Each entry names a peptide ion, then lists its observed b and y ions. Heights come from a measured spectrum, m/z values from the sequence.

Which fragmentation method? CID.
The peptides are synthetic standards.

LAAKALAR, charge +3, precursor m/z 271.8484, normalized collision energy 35
(175.119 140) = y1
(185.128 150) = b2
(192.634 20) = b4^2+
(215.642 20) = y4^2+
(228.152 60) = b5^2+
(246.156 40) = y2
(279.690 20) = y5^2+
(315.208 749) = y6^2+
(320.213 30) = b7^2+
(350.727 999) = y7^2+
(359.240 20) = y3
(384.261 10) = b4
(430.277 30) = y4

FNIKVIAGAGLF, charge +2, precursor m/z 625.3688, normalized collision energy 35
(262.119 80) = b2
(279.170 40) = y2
(336.192 110) = y3
(375.203 90) = b3
(393.747 10) = b7^2+
(407.229 40) = y4
(438.271 30) = y9^2+
(457.777 20) = b9^2+
(464.250 260) = y5
(486.287 430) = b10^2+
(494.813 80) = y10^2+
(503.298 130) = b4
(535.287 390) = y6
(542.829 999) = b11^2+
(551.835 150) = y11^2+
(602.366 230) = b5
(648.372 80) = y7
(715.450 430) = b6
(747.440 200) = y8
(786.487 400) = b7
(843.509 100) = b8
(875.535 160) = y9
(914.546 410) = b9
(971.567 619) = b10
(988.619 80) = y10
(1084.651 150) = b11

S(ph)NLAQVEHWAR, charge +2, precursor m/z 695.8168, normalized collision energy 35
(246.156 120) = y2
(282.049 70) = b2
(395.133 340) = b3
(432.235 440) = y3
(463.236 20) = y7^2+
(466.170 80) = b4
(480.203 20) = b8^2+
(498.754 460) = y8^2+
(555.296 559) = y9^2+
(569.294 599) = y4
(573.242 70) = b9^2+
(594.228 40) = b5
(612.318 999) = y10^2+
(698.337 50) = y5
(797.405 729) = y6
(925.464 629) = y7
(959.398 170) = b8
(996.501 699) = y8
(1109.585 20) = y9
(1145.478 100) = b9
(1216.515 100) = b10

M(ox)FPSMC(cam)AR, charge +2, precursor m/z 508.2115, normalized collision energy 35
(175.119 30) = y1
(246.156 60) = y2
(295.111 280) = b2
(312.633 30) = y5^2+
(361.160 100) = y6^2+
(392.164 20) = b3
(406.187 30) = y3
(479.196 30) = b4
(537.227 20) = y4
(610.236 20) = b5
(624.259 30) = y5
(721.312 999) = y6
(770.267 110) = b6
(841.304 10) = b7
(868.380 30) = y7